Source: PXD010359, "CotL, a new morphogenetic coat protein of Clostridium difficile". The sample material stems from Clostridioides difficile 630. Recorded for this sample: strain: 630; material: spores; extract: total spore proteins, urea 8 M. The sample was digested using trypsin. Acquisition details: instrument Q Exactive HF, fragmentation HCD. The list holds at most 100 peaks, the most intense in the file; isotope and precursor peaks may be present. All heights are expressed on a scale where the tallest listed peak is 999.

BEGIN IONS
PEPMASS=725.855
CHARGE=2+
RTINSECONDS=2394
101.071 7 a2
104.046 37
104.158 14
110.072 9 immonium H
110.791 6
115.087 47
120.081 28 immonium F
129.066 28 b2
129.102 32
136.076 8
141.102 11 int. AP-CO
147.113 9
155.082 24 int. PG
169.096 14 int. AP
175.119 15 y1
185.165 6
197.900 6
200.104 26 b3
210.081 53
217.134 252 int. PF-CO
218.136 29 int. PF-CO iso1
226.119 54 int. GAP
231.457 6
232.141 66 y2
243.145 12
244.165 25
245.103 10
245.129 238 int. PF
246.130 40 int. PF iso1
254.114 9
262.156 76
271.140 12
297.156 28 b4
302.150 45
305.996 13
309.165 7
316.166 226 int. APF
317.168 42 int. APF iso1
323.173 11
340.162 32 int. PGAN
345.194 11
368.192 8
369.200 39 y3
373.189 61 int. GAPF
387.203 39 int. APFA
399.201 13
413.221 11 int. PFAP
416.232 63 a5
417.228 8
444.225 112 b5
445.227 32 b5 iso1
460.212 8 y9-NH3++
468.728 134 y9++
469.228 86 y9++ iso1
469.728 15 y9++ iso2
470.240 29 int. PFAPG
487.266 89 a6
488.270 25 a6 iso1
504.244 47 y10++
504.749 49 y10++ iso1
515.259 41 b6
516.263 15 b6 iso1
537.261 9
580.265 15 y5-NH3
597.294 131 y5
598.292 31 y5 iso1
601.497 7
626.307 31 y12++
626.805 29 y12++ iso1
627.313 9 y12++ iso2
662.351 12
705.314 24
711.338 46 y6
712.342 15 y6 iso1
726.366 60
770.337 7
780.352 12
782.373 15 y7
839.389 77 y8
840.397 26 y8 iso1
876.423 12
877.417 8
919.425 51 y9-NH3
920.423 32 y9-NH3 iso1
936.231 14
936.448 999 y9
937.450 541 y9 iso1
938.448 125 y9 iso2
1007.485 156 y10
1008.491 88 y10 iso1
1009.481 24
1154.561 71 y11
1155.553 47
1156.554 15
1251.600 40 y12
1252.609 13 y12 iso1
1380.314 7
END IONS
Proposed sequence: AGAPFAPGANPMHGR
Chance of being right: 99%
Mods: none
Formula: C63H95N21O17S
Calculated monoisotopic mass: 1449.6936 Da
Cleavages seen: 12 of 14
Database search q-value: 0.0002
Protein: Formate acetyltransferase (plfB, Q189V5)
Protein's organism: Clostridioides difficile